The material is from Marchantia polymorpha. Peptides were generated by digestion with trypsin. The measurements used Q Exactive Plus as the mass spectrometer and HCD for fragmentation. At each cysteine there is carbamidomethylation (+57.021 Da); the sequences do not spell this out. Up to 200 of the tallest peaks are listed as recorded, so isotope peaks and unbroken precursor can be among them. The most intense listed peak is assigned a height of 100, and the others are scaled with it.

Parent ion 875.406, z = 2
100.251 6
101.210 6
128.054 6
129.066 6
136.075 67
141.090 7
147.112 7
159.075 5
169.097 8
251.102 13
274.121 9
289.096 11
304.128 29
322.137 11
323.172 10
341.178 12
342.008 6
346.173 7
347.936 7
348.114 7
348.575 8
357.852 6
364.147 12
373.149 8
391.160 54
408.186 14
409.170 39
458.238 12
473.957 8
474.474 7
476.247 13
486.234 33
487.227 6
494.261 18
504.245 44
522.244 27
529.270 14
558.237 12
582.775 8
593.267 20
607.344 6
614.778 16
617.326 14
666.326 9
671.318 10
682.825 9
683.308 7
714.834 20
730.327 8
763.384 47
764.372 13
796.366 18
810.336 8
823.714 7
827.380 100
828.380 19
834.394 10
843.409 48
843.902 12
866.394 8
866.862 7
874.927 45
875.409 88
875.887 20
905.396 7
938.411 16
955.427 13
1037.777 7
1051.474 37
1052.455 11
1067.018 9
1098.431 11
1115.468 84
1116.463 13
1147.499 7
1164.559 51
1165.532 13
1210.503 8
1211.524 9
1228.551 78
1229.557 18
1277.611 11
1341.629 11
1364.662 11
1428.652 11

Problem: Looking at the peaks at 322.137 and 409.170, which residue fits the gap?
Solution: Observed difference: 87.033. Matching residue: serine (S). Residue mass: 87.032.

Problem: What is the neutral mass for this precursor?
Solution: It comes to 1748.797 Da, via (m/z − 1.00728) × 2.

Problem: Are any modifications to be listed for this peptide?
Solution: Yes. Reportable: oxidation on M15.

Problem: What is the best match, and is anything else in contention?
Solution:
* GTYSIICQPHANGGM[Oxidation]K (prob. 0.99)

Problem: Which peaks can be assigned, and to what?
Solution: Imm-Y (136.08); y1 (147.11); b2 (159.08); internal-YS (251.10); internal-IC (274.12); internal-CQ (289.10); b3-H2O (304.13); b3 (322.14); b4-H2O (391.16); y4 (408.19); b4 (409.17); a5 (494.26); b5-H2O (504.25); b5 (522.24); y6-CH4SO (529.27); y10^2 (558.24); y11-CH4SO^2 (582.78); y6 (593.27); y11^2 (614.78); b6-H2O (617.33); y7-CH4SO (666.33); y12^2 (671.32); y13^2 (714.83); y7 (730.33); y8-CH4SO (763.38); y14-CH4SO^2 (764.37); y14^2 (796.37); y8 (827.38); y8 iso1 (828.38); parent-H2O^2 (866.39); y9-NH3 (938.41); y9 (955.43); y10-CH4SO (1051.47); y10-NH3 (1098.43); y10 (1115.47); y10 iso1 (1116.46); y11-NH3 (1211.52); y11 (1228.55); y11 iso1 (1229.56); y12 (1341.63); y13-CH4SO (1364.66); y13 (1428.65)

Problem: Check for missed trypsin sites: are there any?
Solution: Missed cleavages: none.

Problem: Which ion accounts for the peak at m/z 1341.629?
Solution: What appears at m/z 1341.629 is y12, namely the last 12 residues (IICQPHANGGMK), charge 1+.